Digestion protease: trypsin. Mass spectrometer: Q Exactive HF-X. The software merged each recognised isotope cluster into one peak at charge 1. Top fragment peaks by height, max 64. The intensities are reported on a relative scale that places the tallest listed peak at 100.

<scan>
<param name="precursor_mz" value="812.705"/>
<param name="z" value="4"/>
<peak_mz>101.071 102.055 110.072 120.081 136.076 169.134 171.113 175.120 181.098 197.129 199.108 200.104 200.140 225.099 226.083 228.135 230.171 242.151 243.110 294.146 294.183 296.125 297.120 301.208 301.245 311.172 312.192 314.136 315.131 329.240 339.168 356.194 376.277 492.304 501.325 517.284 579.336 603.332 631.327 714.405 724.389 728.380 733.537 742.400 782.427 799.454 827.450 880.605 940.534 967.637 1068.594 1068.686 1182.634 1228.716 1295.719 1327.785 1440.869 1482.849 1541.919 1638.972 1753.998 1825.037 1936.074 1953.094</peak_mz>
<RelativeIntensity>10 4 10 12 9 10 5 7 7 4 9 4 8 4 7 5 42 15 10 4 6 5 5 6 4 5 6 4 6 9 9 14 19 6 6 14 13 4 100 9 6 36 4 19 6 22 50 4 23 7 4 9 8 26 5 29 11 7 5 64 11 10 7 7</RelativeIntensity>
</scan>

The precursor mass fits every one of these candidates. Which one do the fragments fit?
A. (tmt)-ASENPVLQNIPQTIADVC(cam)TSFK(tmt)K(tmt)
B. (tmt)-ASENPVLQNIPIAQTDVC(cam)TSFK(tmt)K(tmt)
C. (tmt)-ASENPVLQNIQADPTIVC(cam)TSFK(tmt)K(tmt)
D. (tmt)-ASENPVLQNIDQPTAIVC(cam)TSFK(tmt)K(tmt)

Answer C: (tmt)-ASENPVLQNIQADPTIVC(cam)TSFK(tmt)K(tmt).

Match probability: 99%
Peak labels: b4 (631.327); y10 (1638.972); b6 (827.450); whole tag (230.171); b5 (728.380); y7 (1327.785); y6 (1228.716); b7 (940.534); a6 (799.454); y1 (376.277); internal LQ (242.151); b3 (517.284); internal LQN (356.194); F immonium (120.081); y11 (1753.998); y8 (1440.869); internal PV-CO (169.134); y12 (1825.037); internal QN (243.110); Q immonium (101.071); y5 (1068.686); internal PT (199.108); b9 (1182.634); internal NI-CO (200.140); internal PT-H2O (181.098); y13-NH3 (1936.074); y4 (967.637); y13 (1953.094); internal PTI-H2O (294.183); internal PTI (312.192); internal QAD (315.131); b1 (301.208); b10 (1295.719); internal NI (228.135); internal NPV (311.172); internal PT-CO (171.113); y9 (1541.919); internal DPT-H2O (296.125); a4 (603.332); b8 (1068.594); internal PV (197.129); y3 (880.605); internal QA (200.104); internal DPT (314.136); E immonium (102.055); y2 (733.537)